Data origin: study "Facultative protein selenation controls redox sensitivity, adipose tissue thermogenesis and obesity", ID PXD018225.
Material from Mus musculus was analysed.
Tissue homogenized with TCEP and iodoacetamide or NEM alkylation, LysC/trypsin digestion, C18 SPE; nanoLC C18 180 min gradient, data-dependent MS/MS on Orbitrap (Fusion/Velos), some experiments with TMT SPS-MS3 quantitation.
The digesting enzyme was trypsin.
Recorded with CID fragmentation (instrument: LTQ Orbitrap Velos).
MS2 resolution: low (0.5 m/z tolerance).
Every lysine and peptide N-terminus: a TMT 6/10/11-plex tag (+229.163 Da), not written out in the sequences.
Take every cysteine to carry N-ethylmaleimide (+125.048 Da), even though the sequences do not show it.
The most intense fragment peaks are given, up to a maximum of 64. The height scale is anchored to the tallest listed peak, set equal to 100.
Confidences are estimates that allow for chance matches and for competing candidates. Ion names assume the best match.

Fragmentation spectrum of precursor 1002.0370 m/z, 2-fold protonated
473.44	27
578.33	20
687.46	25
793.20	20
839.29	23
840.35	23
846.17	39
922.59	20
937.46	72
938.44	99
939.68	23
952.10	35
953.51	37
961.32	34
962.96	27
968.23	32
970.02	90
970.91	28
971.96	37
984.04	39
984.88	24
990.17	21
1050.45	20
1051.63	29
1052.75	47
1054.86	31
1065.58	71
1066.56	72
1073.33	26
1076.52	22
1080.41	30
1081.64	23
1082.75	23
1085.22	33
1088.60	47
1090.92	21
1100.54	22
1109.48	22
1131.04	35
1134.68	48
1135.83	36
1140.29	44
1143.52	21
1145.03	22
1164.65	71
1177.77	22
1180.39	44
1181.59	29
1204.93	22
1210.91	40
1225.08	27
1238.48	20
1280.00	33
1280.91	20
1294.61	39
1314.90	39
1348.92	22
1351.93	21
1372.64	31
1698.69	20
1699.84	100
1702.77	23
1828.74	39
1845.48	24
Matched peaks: nothing assigned
Putative peptide: no peptide assigned
Measured neutral mass: 2002.059 Da